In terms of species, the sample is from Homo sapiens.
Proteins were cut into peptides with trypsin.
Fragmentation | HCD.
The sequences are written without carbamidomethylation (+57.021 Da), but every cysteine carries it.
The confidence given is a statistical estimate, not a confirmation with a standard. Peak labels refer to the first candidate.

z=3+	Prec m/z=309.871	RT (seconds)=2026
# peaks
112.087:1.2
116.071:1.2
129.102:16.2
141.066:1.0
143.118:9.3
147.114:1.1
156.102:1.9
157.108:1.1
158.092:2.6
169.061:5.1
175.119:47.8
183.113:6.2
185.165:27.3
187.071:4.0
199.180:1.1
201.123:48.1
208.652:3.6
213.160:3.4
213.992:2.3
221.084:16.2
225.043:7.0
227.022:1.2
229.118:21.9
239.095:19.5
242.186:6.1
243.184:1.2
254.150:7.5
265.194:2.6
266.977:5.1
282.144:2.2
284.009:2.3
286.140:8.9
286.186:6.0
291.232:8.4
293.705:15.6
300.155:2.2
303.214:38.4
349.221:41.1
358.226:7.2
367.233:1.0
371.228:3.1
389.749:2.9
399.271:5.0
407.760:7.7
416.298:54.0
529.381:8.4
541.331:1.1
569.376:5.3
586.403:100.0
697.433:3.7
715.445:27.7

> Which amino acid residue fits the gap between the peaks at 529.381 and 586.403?
The match is glycine (G): gap 57.022, residue mass 57.021.

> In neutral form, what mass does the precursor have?
926.591 Da = 3 × (m/z − 1.00728).

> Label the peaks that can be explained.
175.119 (y1), 303.214 (y2), 416.298 (y3), 208.652 (y3^2), 529.381 (y4), 265.194 (y4^2), 586.403 (y5), 293.705 (y5^2), 715.445 (y6), 358.226 (y6^2), 407.760 (y7^2), 213.160 (b2), 157.108 (y1-H2O), 158.092 (y1-NH3), 286.186 (y2-NH3), 399.271 (y3-NH3), 569.376 (y5-NH3), 697.433 (y6-H2O), 349.221 (y6-H2O^2), 185.165 (a2), 169.061 (int. EG-H2O), 187.071 (int. EG), 201.123 (int. VE-CO), 229.118 (int. VE), 242.186 (int. LK), 282.144 (int. EGI-H2O), 286.140 (int. VEG), 300.155 (int. EGI), 112.087 (immonium R-NH3)

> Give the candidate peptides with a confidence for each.
IVEGILKR (prob. 99%)

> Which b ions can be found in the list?
b2.